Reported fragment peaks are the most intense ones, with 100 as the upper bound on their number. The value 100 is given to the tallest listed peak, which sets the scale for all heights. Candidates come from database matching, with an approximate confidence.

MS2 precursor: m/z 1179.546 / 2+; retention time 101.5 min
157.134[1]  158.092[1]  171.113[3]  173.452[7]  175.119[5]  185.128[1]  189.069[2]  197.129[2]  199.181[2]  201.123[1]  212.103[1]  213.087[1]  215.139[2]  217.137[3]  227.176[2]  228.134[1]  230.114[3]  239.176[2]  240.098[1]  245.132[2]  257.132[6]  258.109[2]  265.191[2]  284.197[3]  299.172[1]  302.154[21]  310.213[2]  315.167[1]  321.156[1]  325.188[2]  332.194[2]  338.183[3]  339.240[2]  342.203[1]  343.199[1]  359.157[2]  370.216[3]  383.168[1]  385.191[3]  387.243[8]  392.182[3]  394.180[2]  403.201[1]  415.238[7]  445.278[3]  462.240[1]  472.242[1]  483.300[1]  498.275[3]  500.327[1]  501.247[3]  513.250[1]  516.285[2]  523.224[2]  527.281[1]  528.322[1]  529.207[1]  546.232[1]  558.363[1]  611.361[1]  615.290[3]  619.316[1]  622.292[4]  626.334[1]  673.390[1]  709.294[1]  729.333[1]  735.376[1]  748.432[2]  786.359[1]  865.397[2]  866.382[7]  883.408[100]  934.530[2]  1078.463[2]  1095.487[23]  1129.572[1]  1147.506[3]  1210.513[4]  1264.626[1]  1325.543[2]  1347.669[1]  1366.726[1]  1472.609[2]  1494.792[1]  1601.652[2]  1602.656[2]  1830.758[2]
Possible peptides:
#1 IGMILTQEFDDPDPGNNYYR - 0.99
Modified residues: none; Theoretical neutral mass: 2357.0634 Da; Cleavages seen: 16 of 19; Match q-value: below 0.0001; Order not fixed by the main ion series: I1-G2, T6-Q7, P12-D13
Fragment ions: 158.09 -> y1-17; 171.11 -> b2; 175.12 -> y1; 189.07 -> int(GM); 197.13 -> int(LT-18); 199.18 -> int(IL-28); 212.10 -> int(TQ-18); 213.09 -> int(DP); 215.14 -> int(LT); 217.14 -> int(MI-28); 227.18 -> int(IL); 230.11 -> int(TQ); 240.10 -> int(QE-18); 245.13 -> int(MI); 258.11 -> int(QE); 302.15 -> b3; 321.16 -> y2-17; 325.19 -> int(LTQ-18); 338.18 -> y2; 343.20 -> int(LTQ); 359.16 -> int(TQE); 383.17 -> int(PGNN); 387.24 -> a4; 415.24 -> b4; 472.24 -> int(LTQE); 500.33 -> a5; 501.25 -> y3; 528.32 -> b5; 546.23 -> int(PGNNY); 611.36 -> b6-18; 615.29 -> y4; 709.29 -> int(PGNNYY); 729.33 -> y5; 786.36 -> y6; 866.38 -> y7-17; 883.41 -> y7; 1078.46 -> y9-17; 1095.49 -> y9; 1210.51 -> y10; 1325.54 -> y11; 1472.61 -> y12; 1601.65 -> y13; 1602.66 -> y13 isotope; 1830.76 -> y15

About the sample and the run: Sample origin: Fusobacterium nucleatum subsp. nucleatum ATCC 23726. Sample conditions: strain: ATCC 23726; material: cells; genome: NZ_CP028109.1. Proteolytic enzyme: trypsin. How were the spectra acquired? On Orbitrap Fusion, using HCD.